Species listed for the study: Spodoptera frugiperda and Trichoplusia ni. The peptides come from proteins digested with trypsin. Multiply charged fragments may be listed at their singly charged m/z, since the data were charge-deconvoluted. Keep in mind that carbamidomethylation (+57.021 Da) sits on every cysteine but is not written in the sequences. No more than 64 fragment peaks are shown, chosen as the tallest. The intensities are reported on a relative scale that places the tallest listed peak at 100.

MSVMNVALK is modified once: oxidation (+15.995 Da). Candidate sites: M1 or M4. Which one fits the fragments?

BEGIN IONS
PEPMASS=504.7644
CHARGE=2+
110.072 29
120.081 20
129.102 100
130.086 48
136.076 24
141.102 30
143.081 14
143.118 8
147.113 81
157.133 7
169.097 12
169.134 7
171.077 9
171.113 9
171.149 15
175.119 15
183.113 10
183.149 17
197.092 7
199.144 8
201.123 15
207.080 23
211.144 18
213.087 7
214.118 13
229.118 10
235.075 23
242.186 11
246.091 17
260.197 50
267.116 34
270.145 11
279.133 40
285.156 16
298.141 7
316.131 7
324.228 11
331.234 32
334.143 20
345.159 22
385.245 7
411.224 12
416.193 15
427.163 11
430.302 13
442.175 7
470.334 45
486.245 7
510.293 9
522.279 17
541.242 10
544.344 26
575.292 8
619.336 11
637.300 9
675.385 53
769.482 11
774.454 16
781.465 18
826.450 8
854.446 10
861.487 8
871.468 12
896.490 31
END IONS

M(+15.99)SVMNVALK, modified at M1. For b2 at 235.075, b3 at 334.143 and y6 at 675.385, M1 gives a match and placement on M4 gives none.

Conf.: near certain
Peak annotations: 129.102 (y1-18) | 130.086 (y1-17) | 147.113 (y1) | 171.077 (b2-64) | 207.080 (a2) | 235.075 (b2) | 242.186 (y2-18) | 260.197 (y2) | 270.145 (b3-64) | 285.156 (internal NVA) | 316.131 (b3-18) | 331.234 (y3) | 334.143 (b3) | 345.159 (internal VMN) | 416.193 (internal MNVA) | 430.302 (y4) | 544.344 (y5) | 675.385 (y6) | 774.454 (y7) | 861.487 (y8)